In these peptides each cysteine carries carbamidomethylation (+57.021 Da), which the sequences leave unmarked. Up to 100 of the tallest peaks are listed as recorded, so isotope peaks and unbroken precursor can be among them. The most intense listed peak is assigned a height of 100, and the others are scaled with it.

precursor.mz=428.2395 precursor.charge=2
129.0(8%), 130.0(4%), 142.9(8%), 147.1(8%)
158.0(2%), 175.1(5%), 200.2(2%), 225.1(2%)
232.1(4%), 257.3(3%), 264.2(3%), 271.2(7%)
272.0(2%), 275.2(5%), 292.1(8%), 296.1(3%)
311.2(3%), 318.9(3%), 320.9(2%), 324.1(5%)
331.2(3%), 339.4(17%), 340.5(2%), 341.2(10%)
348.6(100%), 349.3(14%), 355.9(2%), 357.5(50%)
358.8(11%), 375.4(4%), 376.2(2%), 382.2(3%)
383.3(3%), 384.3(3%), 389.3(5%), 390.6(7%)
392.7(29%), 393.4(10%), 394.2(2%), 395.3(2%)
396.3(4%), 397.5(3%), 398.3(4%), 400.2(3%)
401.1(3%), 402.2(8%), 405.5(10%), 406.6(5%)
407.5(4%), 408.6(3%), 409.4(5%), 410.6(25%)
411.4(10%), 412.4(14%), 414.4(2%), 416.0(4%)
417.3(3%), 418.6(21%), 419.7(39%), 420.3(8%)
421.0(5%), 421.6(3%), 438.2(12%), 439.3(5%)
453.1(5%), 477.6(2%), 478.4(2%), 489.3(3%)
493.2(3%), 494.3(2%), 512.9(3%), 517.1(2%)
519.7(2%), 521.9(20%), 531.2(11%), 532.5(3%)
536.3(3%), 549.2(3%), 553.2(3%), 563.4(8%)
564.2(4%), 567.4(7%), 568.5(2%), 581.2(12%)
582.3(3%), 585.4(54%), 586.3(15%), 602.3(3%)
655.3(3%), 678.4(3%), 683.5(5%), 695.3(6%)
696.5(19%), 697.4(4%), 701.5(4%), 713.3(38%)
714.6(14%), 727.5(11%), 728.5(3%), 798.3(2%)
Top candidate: AAQFYKK (prob. 0.99)
Mods: none; Molecular formula: C41H62N10O10; Calculated mass: 854.4650 Da; Mass error: -0.7 ppm; Matched intensity: 29%; Bonds covered: 6 of 6; Measured neutral mass: 854.464 Da; Stretches of unproven order: none
Ion assignments:
mz,ion
142.9,b_2
147.1,y_1
271.2,b_3
275.2,y_2
357.5,y_5++
392.7,y_6++
400.2,b_4-H2O
438.2,y_3
439.3,y_3 M+1
581.2,b_5
582.3,b_5 M+1
585.4,y_4
586.3,y_4 M+1
713.3,y_5

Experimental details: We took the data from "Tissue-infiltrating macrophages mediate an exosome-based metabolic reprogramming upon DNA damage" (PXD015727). The sample was taken from Mus musculus. Sample details: run type: fraction series; material: bone marrow-derived macrophage conditioned medium; medium: serum-free medium; time: 24 hours culture; extract: SDS-PAGE gel slices, in-gel trypsin digest. Digestion: trypsin. Data acquired on LTQ Orbitrap. Fragment masses are of low resolution, good to about 0.5 m/z.